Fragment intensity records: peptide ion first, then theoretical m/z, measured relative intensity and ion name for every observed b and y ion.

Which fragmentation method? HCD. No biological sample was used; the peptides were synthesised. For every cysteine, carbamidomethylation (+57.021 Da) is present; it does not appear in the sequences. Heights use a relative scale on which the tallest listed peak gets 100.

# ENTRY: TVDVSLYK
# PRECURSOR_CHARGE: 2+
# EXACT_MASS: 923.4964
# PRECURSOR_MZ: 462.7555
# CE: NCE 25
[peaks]
m/z 147.1128, Int. 2 "y1"
m/z 201.1234, Int. 30 "b2"
m/z 310.1761, Int. 8 "y2"
m/z 316.1503, Int. 5 "b3"
m/z 412.2316, Int. 2 "y7++"
m/z 415.2187, Int. 3 "b4"
m/z 423.2602, Int. 2 "y3"
m/z 510.2922, Int. 7 "y4"
m/z 609.3607, Int. 8 "y5"
m/z 724.3876, Int. 100 "y6"
m/z 823.4560, Int. 5 "y7"
END

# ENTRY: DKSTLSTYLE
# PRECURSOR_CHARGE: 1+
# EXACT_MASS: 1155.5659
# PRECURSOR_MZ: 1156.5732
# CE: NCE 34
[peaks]
m/z 148.0604, Int. 12 "y1"
m/z 244.1292, Int. 99 "b2"
m/z 261.1445, Int. 31 "y2"
m/z 331.1612, Int. 57 "b3"
m/z 424.2078, Int. 20 "y3"
m/z 432.2089, Int. 66 "b4"
m/z 545.2930, Int. 100 "b5"
m/z 632.3250, Int. 49 "b6"
m/z 733.3727, Int. 25 "b7"
m/z 896.4360, Int. 50 "b8"
m/z 1009.5201, Int. 50 "b9"
m/z 1041.5463, Int. 18 "y9"
END

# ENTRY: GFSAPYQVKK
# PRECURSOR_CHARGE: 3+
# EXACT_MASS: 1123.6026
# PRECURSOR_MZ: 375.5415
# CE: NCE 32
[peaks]
m/z 147.1128, Int. 51 "y1"
m/z 205.0972, Int. 21 "b2"
m/z 275.2078, Int. 28 "y2"
m/z 292.1292, Int. 27 "b3"
m/z 333.2027, Int. 4 "y5++"
m/z 374.2762, Int. 20 "y3"
m/z 381.7291, Int. 100 "y6++"
m/z 417.2476, Int. 5 "y7++"
m/z 502.3347, Int. 25 "y4"
m/z 534.2979, Int. 2 "y9++"
m/z 623.2824, Int. 1 "b6"
m/z 665.3981, Int. 53 "y5"
m/z 762.4509, Int. 41 "y6"
END

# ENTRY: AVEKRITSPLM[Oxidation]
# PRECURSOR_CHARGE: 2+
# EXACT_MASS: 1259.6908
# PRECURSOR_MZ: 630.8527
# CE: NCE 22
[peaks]
m/z 166.0532, Int. 55 "y1"
m/z 171.1128, Int. 18 "b2"
m/z 279.1373, Int. 4 "y2"
m/z 300.1554, Int. 5 "b3"
m/z 376.1901, Int. 87 "y3"
m/z 463.2221, Int. 42 "y4"
m/z 481.2786, Int. 31 "y8++"
m/z 491.7876, Int. 8 "b9++"
m/z 545.7999, Int. 35 "y9++"
m/z 548.3297, Int. 100 "b10++"
m/z 564.2698, Int. 7 "y5"
m/z 584.3515, Int. 9 "b5"
m/z 595.3341, Int. 5 "y10++"
m/z 697.4355, Int. 8 "b6"
m/z 798.4832, Int. 28 "b7"
m/z 833.4550, Int. 9 "y7"
m/z 885.5153, Int. 43 "b8"
m/z 961.5499, Int. 5 "y8"
m/z 1090.5925, Int. 9 "y9"
m/z 1095.6521, Int. 32 "b10"
END

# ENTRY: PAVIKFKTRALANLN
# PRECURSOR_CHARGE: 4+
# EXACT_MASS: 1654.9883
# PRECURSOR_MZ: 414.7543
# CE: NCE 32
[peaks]
m/z 133.0608, Int. 100 "y1"
m/z 169.0972, Int. 72 "b2"
m/z 246.1448, Int. 4 "y2"
m/z 268.1656, Int. 82 "b3"
m/z 328.7101, Int. 1 "b6++"
m/z 371.5695, Int. 2 "b10+++"
m/z 381.2496, Int. 19 "b4"
m/z 392.7576, Int. 3 "b7++"
m/z 409.2642, Int. 10 "b11+++"
m/z 432.9432, Int. 24 "b12+++"
m/z 470.9575, Int. 89 "b13+++"
m/z 508.6522, Int. 1 "b14+++"
m/z 509.3446, Int. 5 "b5"
m/z 521.3320, Int. 5 "b9++"
m/z 556.8506, Int. 8 "b10++"
m/z 613.3926, Int. 19 "b11++"
m/z 648.9112, Int. 49 "b12++"
m/z 656.4130, Int. 7 "b6"
m/z 705.9326, Int. 83 "b13++"
m/z 1296.8151, Int. 1 "b12"
END

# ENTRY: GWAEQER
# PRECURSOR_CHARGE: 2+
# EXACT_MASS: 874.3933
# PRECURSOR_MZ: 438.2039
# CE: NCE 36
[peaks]
m/z 175.1190, Int. 43 "y1"
m/z 244.1080, Int. 32 "b2"
m/z 304.1616, Int. 6 "y2"
m/z 315.1452, Int. 1 "b3"
m/z 432.2201, Int. 21 "y3"
m/z 561.2627, Int. 24 "y4"
m/z 632.2998, Int. 100 "y5"
END

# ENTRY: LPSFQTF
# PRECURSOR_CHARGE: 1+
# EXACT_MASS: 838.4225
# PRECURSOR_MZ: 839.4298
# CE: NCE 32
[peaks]
m/z 166.0863, Int. 49 "y1"
m/z 211.1441, Int. 65 "b2"
m/z 267.1339, Int. 27 "y2"
m/z 298.1761, Int. 85 "b3"
m/z 395.1925, Int. 31 "y3"
m/z 445.2445, Int. 56 "b4"
m/z 573.3031, Int. 89 "b5"
m/z 674.3508, Int. 31 "b6"
m/z 726.3457, Int. 100 "y6"
END

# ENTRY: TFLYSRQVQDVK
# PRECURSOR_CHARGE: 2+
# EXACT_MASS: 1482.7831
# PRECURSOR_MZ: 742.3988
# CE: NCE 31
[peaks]
m/z 147.1128, Int. 36 "y1"
m/z 246.1812, Int. 64 "y2"
m/z 249.1234, Int. 44 "b2"
m/z 361.2082, Int. 11 "y3"
m/z 362.2074, Int. 14 "b3"
m/z 489.2667, Int. 6 "y4"
m/z 561.7988, Int. 4 "y9++"
m/z 588.3351, Int. 2 "y5"
m/z 618.3408, Int. 13 "y10++"
m/z 619.8118, Int. 11 "b10++"
m/z 691.8750, Int. 7 "y11++"
m/z 768.4039, Int. 5 "b6"
m/z 896.4625, Int. 8 "b7"
m/z 959.5269, Int. 12 "y8"
m/z 995.5309, Int. 17 "b8"
m/z 1122.5902, Int. 20 "y9"
m/z 1123.5895, Int. 23 "b9"
m/z 1235.6743, Int. 17 "y10"
m/z 1238.6165, Int. 100 "b10"
m/z 1337.6848, Int. 17 "b11"
END

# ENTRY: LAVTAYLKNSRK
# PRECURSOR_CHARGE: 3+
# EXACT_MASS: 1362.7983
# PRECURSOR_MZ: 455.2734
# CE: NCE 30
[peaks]
m/z 147.1128, Int. 10 "y1"
m/z 185.1284, Int. 34 "b2"
m/z 284.1969, Int. 2 "b3"
m/z 316.6956, Int. 1 "y5++"
m/z 373.2376, Int. 3 "y6++"
m/z 385.2445, Int. 1 "b4"
m/z 390.2459, Int. 3 "y3"
m/z 454.7693, Int. 18 "y7++"
m/z 490.2878, Int. 23 "y8++"
m/z 504.2889, Int. 17 "y4"
m/z 540.8116, Int. 68 "y9++"
m/z 590.3458, Int. 100 "y10++"
m/z 619.3450, Int. 2 "b6"
m/z 625.8644, Int. 76 "y11++"
m/z 632.3839, Int. 19 "y5"
m/z 745.4679, Int. 14 "y6"
m/z 908.5312, Int. 9 "y7"
m/z 979.5684, Int. 7 "y8"
m/z 1080.6160, Int. 4 "y9"
END

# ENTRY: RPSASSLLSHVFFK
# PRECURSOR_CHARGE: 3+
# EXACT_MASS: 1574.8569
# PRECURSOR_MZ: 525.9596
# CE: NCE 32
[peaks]
m/z 147.1128, Int. 29 "y1"
m/z 254.1611, Int. 2 "b2"
m/z 293.6508, Int. 3 "b6++"
m/z 294.1812, Int. 17 "y2"
m/z 339.1921, Int. 23 "y5++"
m/z 341.1932, Int. 6 "b3"
m/z 350.1928, Int. 6 "b7++"
m/z 382.7081, Int. 25 "y6++"
m/z 406.7349, Int. 3 "b8++"
m/z 412.2303, Int. 4 "b4"
m/z 439.2502, Int. 17 "y7++"
m/z 441.2496, Int. 33 "y3"
m/z 450.2509, Int. 6 "b9++"
m/z 495.7922, Int. 7 "y8++"
m/z 499.2623, Int. 9 "b5"
m/z 518.7803, Int. 54 "b10++"
m/z 540.3181, Int. 27 "y4"
m/z 568.3146, Int. 61 "b11++"
m/z 586.2944, Int. 86 "b6"
m/z 641.8488, Int. 35 "b12++"
m/z 677.3770, Int. 25 "y5"
m/z 699.3784, Int. 100 "b7"
m/z 710.3852, Int. 2 "y13++"
m/z 715.3830, Int. 8 "b13++"
m/z 764.4090, Int. 70 "y6"
m/z 812.4625, Int. 19 "b8"
m/z 877.4930, Int. 32 "y7"
m/z 899.4945, Int. 30 "b9"
m/z 990.5771, Int. 3 "y8"
m/z 1036.5535, Int. 3 "b10"
m/z 1077.6091, Int. 2 "y9"
END